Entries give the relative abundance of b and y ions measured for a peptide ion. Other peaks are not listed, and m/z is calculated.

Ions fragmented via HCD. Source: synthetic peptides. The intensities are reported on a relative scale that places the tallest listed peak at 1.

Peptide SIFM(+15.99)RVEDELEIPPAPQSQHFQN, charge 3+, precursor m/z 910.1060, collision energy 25
<pre>
493.228 0.02 "y8^2"
545.247 0.01 "y4"
562.258 0.04 "b9^2"
577.273 0.01 "y10^2"
618.800 0.06 "b10^2"
625.799 1.00 "y11^2"
682.341 0.04 "y12^2"
683.321 0.19 "b11^2"
739.863 0.06 "b12^2"
872.435 0.02 "b15^2"
879.439 0.02 "b7"
985.449 0.05 "y8"
1123.509 0.03 "b9"
1153.538 0.07 "y10"
1250.591 0.37 "y11"
1365.635 0.13 "b11"
1478.720 0.27 "b12"
</pre>

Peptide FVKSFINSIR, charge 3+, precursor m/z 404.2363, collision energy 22
<pre>
175.119 0.04 "y1"
245.143 0.06 "y4^2"
247.144 0.09 "b2"
288.203 0.08 "y2"
301.685 0.04 "y5^2"
305.173 0.01 "b5^2"
361.715 0.02 "b6^2"
375.235 0.34 "y3"
375.239 0.34 "b3"
418.735 0.04 "y7^2"
418.737 0.04 "b7^2"
462.253 0.03 "b8^2"
482.782 0.52 "y8^2"
489.278 1.00 "y4"
532.317 0.21 "y9^2"
602.362 0.05 "y5"
609.340 0.37 "b5"
722.424 0.08 "b6"
749.430 0.01 "y6"
836.462 0.09 "y7"
836.466 0.09 "b7"
</pre>

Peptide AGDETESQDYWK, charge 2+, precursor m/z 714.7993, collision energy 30
<pre>
129.066 0.27 "b2"
147.113 0.54 "y1"
244.093 1.00 "b3"
333.192 0.64 "y2"
373.135 0.40 "b4"
474.183 0.18 "b5"
496.255 0.39 "y3"
528.735 0.04 "y8^2"
593.257 0.04 "y9^2"
603.226 0.09 "b6"
611.282 0.30 "y4"
739.341 0.22 "y5"
826.373 0.96 "y6"
933.343 0.04 "b9"
955.416 0.77 "y7"
1056.463 0.92 "y8"
1185.506 0.20 "y9"
1300.533 0.10 "y10"
1357.554 0.05 "y11"
</pre>

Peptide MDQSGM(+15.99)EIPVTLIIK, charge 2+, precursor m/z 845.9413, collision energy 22
<pre>
147.113 0.11 "y1"
260.197 0.18 "y2"
373.281 0.14 "y3"
375.133 0.16 "b3"
462.165 0.12 "b4"
486.365 0.07 "y4"
519.187 0.04 "b5"
587.413 0.08 "y5"
666.222 0.14 "b6"
722.908 0.26 "y13^2"
780.421 0.15 "y14^2"
783.534 1.00 "y7"
795.265 0.15 "b7"
896.618 0.17 "y8"
908.349 0.44 "b8"
1025.661 0.19 "y9"
1172.696 0.09 "y10"
1229.717 0.23 "y11"
1316.749 0.30 "y12"
1431.686 0.11 "b13"
</pre>